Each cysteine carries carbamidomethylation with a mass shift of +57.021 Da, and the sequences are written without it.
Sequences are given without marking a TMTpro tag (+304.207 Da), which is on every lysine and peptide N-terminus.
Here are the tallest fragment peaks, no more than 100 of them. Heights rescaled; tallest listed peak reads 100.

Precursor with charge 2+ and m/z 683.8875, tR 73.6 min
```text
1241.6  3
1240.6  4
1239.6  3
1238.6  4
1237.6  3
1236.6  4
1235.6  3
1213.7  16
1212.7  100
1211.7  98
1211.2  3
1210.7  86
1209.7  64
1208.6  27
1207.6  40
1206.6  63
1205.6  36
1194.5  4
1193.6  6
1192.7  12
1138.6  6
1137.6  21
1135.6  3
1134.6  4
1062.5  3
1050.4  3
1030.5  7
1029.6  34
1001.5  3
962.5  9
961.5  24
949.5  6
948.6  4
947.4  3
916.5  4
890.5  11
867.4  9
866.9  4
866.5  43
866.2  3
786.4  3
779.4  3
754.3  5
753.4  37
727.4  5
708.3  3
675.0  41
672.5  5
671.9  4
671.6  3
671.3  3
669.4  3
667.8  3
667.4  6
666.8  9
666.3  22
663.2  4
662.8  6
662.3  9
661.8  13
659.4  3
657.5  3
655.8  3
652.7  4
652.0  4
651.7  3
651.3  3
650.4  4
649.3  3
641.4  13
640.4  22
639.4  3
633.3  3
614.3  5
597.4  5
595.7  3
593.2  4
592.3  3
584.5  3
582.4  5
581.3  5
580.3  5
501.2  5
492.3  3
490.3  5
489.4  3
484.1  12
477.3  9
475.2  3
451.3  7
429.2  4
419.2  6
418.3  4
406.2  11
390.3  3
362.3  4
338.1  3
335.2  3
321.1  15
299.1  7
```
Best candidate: TAYLLYYR, probability 99%
Modified residues: only the fixed ones | Chemical formula: C60[13C]7H100N12[15N]2O16 | Precursor error: -0.9 ppm | Source protein: Ubiquitin carboxyl-terminal hydrolase 10 (USP10, Q14694) | Position in protein: 786-793 | Precursor neutral mass: 1365.760 Da
Explained peaks: y2 = 338.1; y3 = 501.2; y4 = 614.3; y5 = 727.4; y6 = 890.5; y7 = 961.5; b1 = 406.2; b2 = 477.3; b3 = 640.4; b4 = 753.4; b5 = 866.5; b6 = 1029.6; b7 = 1192.7; y2-17 = 321.1; y3-17 = 484.1; y4-17 = 597.4; p-18^2 = 675.0; b4 13C = 754.3; y7 13C = 962.5; b6 13C = 1030.5; b7 13C = 1193.6

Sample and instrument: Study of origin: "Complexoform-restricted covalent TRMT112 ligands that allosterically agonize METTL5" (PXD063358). Source organism: Homo sapiens. Conditions of this sample: strain: Ramos; material: cells; extract: streptavidin enrichment of probe-labelled proteins (protein-directed ABPP); method: TMT multiplex, MS3, Orbitrap; multiplexed conditions: DMSO or competitors FWG-1A, FWG-1B, FWG-2A, FWG-2B (50 µM, 3 h) followed by alkyne probes FWG-3A, FWG-3B, FWG-4A, FWG-4B (10 µM, 1 h); fraction: 01. The digesting enzyme was trypsin. Spectra were acquired by CID fragmentation. Low-resolution MS/MS; allow 0.5 m/z on fragment masses.